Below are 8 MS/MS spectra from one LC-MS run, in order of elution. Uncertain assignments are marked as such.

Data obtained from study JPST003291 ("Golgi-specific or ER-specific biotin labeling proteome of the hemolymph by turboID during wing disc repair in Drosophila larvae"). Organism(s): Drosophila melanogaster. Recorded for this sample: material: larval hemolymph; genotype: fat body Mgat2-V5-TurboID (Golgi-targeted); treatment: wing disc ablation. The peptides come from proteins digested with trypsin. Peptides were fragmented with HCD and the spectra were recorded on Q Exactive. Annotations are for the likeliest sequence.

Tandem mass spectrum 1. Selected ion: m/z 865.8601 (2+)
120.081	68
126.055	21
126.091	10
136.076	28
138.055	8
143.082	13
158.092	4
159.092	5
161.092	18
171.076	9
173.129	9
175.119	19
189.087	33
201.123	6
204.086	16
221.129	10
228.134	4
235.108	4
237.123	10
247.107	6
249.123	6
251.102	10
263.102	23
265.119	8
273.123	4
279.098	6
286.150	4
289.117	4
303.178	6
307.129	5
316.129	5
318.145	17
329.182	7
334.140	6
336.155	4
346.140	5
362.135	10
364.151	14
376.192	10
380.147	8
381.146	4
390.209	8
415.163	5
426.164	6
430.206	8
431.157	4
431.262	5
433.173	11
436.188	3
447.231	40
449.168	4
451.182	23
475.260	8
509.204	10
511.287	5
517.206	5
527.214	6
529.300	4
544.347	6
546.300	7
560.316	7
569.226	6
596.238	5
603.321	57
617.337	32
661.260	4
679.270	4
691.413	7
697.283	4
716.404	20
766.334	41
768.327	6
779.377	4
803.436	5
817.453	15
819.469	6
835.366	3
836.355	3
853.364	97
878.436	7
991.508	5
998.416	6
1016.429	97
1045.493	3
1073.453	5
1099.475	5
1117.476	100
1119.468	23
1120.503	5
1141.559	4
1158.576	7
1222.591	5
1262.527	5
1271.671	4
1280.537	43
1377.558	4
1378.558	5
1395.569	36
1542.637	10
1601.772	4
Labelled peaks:
ion	m/z
y1 +R	175.119
y3 +GA	303.178
y4 +S	390.209
y5 +G	447.231
y6 +I	560.316
y7 +G	617.337
y8 +C[+45.9877]	766.334
y9 +S	853.364
y10 +Y	1016.429
y11 +T	1117.476
y12 +Y	1280.537
y13 +D	1395.569
y14 +F	1542.637
b2 +ST	189.087
b3 +F	336.155
b4 +D	451.182
y1-NH3	158.092
y3-NH3	286.150
y5-NH3	430.206
y10-H2O	998.416
y11-H2O	1099.475
y12-H2O	1262.527
y13-H2O	1377.558
b2-H2O	171.076
b3-H2O	318.145
b4-H2O	433.173
b5-H2O	596.238
b6-H2O	697.283
a2	161.092
internal TF-CO	221.129
internal GIG	228.134
internal FD-CO	235.108
internal YT-CO	237.123
internal YT-H2O	247.107
internal TF	249.123
internal YS	251.102
internal FD	263.102
internal YT	265.119
internal DY	279.098
internal TFD-H2O	346.140
internal DYT-H2O	362.135
internal TFD	364.151
internal DYT	380.147
internal FDY	426.164
internal TFDY	527.214
imm. F	120.081
imm. Y	136.076
y13-H2O 13C	1378.558
Possible sequences:
1. STFDYTYSC[+45.9877]GIGSGAR 0.90

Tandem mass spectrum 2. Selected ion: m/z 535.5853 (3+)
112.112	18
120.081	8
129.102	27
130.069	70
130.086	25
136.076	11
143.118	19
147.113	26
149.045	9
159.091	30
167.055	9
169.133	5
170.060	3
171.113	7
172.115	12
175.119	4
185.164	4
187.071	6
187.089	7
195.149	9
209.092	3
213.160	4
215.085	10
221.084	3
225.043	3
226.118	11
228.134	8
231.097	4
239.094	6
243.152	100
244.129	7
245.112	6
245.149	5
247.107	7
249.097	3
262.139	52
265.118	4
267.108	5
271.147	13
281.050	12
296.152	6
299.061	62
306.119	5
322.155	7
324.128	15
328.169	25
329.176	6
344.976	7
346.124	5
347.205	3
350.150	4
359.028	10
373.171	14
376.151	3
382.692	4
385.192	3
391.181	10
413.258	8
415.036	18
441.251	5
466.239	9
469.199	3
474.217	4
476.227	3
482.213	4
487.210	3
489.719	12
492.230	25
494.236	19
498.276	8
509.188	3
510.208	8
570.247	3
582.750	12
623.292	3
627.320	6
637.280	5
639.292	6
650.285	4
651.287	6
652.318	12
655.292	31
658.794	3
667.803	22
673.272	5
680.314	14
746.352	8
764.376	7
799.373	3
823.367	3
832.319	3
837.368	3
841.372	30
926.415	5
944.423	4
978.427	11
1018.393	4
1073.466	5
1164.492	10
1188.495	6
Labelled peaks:
ion	m/z
y1 +K	147.113
y2 +D	262.139
y3 +E	391.181
y4 +T	492.230
y5 +Y	655.292
y6 +W	841.372
y7 +H	978.427
y7++	489.719
y9 +GE	1164.492
y9++	582.750
y10++ +L	639.292
y11++ +G	667.803
b2 +(+26.02)-LM	271.147
b3 +G	328.169
b4 +L	441.251
b5 +G	498.276
b6 +E	627.320
b7 +H	764.376
b7++	382.692
y1-H2O	129.102
y1-NH3	130.086
y2-H2O	244.129
y2-NH3	245.112
y3-H2O	373.171
y3-H2O++	187.089
y4-H2O	474.217
y5-H2O	637.280
y6-H2O	823.367
y11-H2O++	658.794
a1	112.112
a2	243.152
a4	413.258
internal GL-CO	143.118
internal GL	171.113
internal GE	187.071
internal GLG	228.134
internal TE	231.097
internal YT-H2O	247.107
internal EH-H2O	249.097
internal YT	265.118
internal EH	267.108
internal GEH-H2O	306.119
internal WY-CO	322.155
internal GEH	324.128
internal TED	346.124
internal WY	350.150
internal HWY	487.210
internal YTED	509.188
internal GEHW	510.208
imm. Y	136.076
imm. W	159.091
Possible sequences:
1. (+26.02)-LMGLGEHWYTEDK 0.90

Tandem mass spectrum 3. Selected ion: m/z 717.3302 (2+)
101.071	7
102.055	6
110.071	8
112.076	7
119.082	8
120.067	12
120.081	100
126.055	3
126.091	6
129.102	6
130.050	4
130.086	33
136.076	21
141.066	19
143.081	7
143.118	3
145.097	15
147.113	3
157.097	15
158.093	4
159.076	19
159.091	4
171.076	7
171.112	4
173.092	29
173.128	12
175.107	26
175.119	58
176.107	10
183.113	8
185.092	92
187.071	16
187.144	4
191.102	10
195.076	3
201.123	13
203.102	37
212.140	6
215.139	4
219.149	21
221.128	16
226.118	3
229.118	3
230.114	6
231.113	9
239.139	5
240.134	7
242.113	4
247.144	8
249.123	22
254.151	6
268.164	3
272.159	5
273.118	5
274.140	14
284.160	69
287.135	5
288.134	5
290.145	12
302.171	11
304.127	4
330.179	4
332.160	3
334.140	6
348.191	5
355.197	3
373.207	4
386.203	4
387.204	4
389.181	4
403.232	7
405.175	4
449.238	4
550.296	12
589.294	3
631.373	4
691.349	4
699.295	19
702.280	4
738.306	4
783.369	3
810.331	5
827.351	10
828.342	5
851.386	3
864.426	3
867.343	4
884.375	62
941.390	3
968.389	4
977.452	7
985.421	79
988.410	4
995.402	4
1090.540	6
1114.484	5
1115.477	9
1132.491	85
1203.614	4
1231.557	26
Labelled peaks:
ion	m/z
y1 +R	175.119
y2 +D	290.145
y3 +I	403.232
y5 +C[+45.9877]F	699.295
y6 +Q	827.351
y8 +TG	985.421
y9 +F	1132.491
y10 +V	1231.557
b2 +TT	203.102
b3 +V	302.171
b4 +F	449.238
y1-NH3	158.093
y2-NH3	273.118
y3-NH3	386.203
y6-NH3	810.331
y6-H2O++	405.175
y8-NH3	968.389
y9-H2O	1114.484
b2-H2O	185.092
b3-H2O	284.160
b6-H2O	589.294
b8-NH3	867.343
a2	175.107
internal TG-H2O	141.066
internal TG	159.076
internal TV-CO	173.128
internal TV-H2O	183.113
internal TV	201.123
internal VF-CO	219.149
internal FT-CO	221.128
internal ID	229.118
internal FT-H2O	231.113
internal VF	247.144
internal FT	249.123
internal TGQ	287.135
internal TVF-H2O	330.179
internal TVF	348.191
imm. Q	101.071
imm. F	120.081
Possible sequences:
1. TTVFTGQC[+45.9877]FIDR 0.90

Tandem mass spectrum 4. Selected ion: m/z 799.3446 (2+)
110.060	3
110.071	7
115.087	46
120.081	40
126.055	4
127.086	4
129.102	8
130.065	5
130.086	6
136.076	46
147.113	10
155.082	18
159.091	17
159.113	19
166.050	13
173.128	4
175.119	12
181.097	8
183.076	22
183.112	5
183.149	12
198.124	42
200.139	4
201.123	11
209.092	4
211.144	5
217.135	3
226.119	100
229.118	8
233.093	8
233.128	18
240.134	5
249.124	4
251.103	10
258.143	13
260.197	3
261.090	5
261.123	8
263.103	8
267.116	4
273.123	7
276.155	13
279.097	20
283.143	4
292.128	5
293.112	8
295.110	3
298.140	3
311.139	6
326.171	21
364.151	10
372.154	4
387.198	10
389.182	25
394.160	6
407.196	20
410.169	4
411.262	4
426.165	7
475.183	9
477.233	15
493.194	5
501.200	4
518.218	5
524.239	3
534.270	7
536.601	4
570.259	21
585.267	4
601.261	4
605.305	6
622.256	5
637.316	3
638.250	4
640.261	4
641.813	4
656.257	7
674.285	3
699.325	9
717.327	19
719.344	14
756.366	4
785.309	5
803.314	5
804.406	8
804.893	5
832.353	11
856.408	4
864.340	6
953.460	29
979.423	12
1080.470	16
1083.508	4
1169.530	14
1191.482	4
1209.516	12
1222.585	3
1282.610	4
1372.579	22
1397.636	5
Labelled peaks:
ion	m/z
y1 +K	147.113
y2 +E	276.155
y3 +M	407.196
y4 +Y	570.259
y5 +F	717.327
y6 +D	832.353
y7 +F	979.423
y8 +T	1080.470
y9 +E	1209.516
y10 +Y	1372.579
b2 +(+26.02)-AQ	226.119
b3 +Y	389.182
y1-H2O	129.102
y1-NH3	130.086
y2-H2O	258.143
b2-NH3	209.092
b3-NH3	372.154
b4-NH3	501.200
b5-H2O	601.261
b7-NH3	864.340
a2	198.124
internal TF	249.124
internal ME	261.090
internal FD	263.103
internal YM-CO	267.116
internal FY-CO	283.143
internal QY	292.128
internal YE	293.112
internal YM	295.110
internal FY	311.139
internal TFD	364.151
internal YET	394.160
internal FDF	410.169
internal DFY	426.165
internal ETFD	493.194
imm. F	120.081
imm. Y	136.076
Possible sequences:
1. (+26.02)-AQYETFDFYMEK 0.75
2. another sequence or form 0.25

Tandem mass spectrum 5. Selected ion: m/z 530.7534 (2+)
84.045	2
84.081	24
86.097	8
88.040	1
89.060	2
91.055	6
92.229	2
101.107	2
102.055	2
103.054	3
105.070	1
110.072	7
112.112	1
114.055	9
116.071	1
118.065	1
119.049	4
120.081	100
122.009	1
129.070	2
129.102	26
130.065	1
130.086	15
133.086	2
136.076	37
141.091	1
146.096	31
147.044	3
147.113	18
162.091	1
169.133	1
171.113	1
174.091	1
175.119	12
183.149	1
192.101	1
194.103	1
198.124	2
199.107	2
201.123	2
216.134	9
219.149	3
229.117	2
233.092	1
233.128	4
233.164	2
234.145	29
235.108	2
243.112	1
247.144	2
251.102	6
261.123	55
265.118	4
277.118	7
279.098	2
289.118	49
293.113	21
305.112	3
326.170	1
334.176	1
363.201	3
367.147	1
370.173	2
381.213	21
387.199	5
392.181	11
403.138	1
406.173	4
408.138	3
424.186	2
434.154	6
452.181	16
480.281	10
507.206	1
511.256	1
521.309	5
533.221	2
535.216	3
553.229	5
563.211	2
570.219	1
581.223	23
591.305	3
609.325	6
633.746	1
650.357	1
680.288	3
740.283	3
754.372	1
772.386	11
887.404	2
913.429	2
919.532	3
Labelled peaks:
ion	m/z
y1 +K	147.113
y2 +S	234.145
y3 +F	381.213
y4 +V	480.281
y5 +E	609.325
y6 +Y	772.386
b1 +(+26.02)-F	174.091
b2 +D	289.118
b3 +Y	452.181
b4 +E	581.223
b5 +V	680.288
y1-H2O	129.102
y1-NH3	130.086
y2-H2O	216.134
y3-H2O	363.201
y6-H2O	754.372
b4-H2O	563.211
a1	146.096
a2	261.123
a3	424.186
a4	553.229
internal EV-CO	201.123
internal VF-CO	219.149
internal EV	229.117
internal FS	235.108
internal VF	247.144
internal DY-CO	251.102
internal YE-CO	265.118
internal DY	279.098
internal YE	293.113
internal VFS	334.176
internal YEV	392.181
internal DYE	408.138
internal DYEV	507.206
imm. E-H2O	84.045
imm. K-NH3	84.081
imm. D	88.040
imm. K	101.107
imm. E	102.055
imm. F	120.081
imm. Y	136.076
Possible sequences:
1. (+26.02)-FDYEVFSK 0.90

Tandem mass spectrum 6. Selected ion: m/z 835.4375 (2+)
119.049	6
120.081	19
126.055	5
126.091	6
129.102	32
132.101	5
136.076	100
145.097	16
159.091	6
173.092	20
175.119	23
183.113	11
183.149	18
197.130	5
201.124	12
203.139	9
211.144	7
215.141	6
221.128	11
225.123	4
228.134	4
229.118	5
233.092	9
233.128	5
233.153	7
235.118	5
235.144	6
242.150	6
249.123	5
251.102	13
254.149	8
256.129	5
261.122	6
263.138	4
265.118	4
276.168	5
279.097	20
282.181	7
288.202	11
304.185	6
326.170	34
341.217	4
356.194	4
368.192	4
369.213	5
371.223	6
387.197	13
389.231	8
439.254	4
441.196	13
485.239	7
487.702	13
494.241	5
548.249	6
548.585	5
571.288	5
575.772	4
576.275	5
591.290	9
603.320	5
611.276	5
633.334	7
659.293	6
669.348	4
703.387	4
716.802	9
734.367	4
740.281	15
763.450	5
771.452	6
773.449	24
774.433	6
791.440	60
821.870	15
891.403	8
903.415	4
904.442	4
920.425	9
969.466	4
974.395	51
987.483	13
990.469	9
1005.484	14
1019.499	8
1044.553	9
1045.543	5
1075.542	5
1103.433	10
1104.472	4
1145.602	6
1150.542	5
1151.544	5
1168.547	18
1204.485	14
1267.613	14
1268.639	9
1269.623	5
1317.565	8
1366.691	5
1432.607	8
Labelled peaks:
ion	m/z
y1 +L	132.101
y2 +A	203.139
y3 +T	304.185
b2 +TF	249.123
b8	904.442
b9 +T	1005.484
b10 +Y	1168.547
b11 +V	1267.613
b12 +V	1366.691
b13++ +T	734.367
b9-H2O	987.483
b9-H2O++	494.241
b10-H2O	1150.542
b10-H2O++	575.772
a2	221.128
internal PLD	326.170
internal PLDD	441.196
imm. F	120.081
imm. Y	136.076
b10-H2O++ 13C	576.275
b10-H2O 13C	1151.544
Possible sequences:
1. TFKPLDDSTYVVTAL 0.90

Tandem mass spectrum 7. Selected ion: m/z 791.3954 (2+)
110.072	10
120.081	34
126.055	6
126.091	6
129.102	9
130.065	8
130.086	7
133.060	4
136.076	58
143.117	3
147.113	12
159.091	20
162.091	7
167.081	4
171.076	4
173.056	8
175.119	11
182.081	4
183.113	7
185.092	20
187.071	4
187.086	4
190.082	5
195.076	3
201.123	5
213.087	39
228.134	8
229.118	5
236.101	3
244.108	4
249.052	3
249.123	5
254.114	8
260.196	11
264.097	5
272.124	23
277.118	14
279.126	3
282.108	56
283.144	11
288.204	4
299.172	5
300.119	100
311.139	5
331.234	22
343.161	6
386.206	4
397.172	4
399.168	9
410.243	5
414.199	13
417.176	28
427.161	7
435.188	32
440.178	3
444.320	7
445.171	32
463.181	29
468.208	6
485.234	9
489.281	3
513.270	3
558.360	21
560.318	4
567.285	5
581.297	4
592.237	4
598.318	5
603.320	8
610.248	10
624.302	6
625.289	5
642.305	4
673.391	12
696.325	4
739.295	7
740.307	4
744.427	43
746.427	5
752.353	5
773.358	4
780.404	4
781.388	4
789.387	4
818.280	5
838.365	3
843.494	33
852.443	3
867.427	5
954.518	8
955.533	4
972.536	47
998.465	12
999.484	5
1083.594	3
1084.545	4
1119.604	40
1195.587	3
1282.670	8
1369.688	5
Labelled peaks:
ion	m/z
y1 +K	147.113
y2 +L	260.196
y3 +A	331.234
y4 +L	444.320
y5 +N	558.360
y6 +D	673.391
y7 +A	744.427
y8 +V	843.494
y9 +E	972.536
y10 +F	1119.604
y11 +Y	1282.670
y12 +S	1369.688
b2 +(+26.02)-EG	213.087
b3 +S	300.119
b4 +Y	463.181
b5 +F	610.248
b6 +E	739.295
b7 +V	838.365
y1-H2O	129.102
y1-NH3	130.086
y9-H2O	954.518
b2-H2O	195.076
b3-H2O	282.108
b4-H2O	445.171
b5-H2O	592.237
a2	185.092
a3	272.124
a4	435.188
internal AD	187.071
internal EV-CO	201.123
internal NL	228.134
internal EV	229.118
internal FE-CO	249.123
internal FE	277.118
internal YF-CO	283.144
internal NLA	299.172
internal YF	311.139
internal DNL	343.161
internal ADNL	414.199
internal YFE	440.178
imm. F	120.081
imm. Y	136.076
Possible sequences:
1. (+26.02)-EGSYFEVADNLALK 0.90

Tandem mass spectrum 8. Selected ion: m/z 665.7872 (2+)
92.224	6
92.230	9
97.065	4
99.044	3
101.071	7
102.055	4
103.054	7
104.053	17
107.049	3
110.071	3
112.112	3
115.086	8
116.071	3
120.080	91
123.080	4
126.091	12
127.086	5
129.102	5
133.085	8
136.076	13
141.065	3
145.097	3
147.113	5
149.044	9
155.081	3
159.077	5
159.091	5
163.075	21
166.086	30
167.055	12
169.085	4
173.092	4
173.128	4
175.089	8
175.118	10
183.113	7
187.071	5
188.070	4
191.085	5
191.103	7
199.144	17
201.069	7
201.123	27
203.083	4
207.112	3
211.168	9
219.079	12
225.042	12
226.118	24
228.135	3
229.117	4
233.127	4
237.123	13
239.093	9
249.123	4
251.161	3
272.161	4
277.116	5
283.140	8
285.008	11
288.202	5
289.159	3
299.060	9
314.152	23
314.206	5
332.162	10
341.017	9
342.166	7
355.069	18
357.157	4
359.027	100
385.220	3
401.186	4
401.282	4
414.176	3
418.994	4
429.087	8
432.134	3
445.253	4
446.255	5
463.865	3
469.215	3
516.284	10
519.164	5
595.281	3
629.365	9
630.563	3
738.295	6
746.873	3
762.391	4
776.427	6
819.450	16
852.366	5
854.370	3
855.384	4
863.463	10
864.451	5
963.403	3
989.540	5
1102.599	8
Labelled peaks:
ion	m/z
y1 +F	166.086
y2 +A	237.123
b2 +MS	219.079
b3 +I	332.162
b4 +L	445.253
b7 +SC[+45.9877]G	738.295
b9 +PQ	963.403
b2-H2O	201.069
b3-H2O	314.152
a2	191.085
internal GPQ	283.140
internal SIL	314.206
internal PQM	357.157
internal GPQM	414.176
internal C[+45.9877]GPQ	432.134
imm. Q	101.071
imm. M	104.053
imm. F	120.080
Possible sequences:
1. MSILSC[+45.9877]GPQMAF 0.85
2. another sequence or form 0.15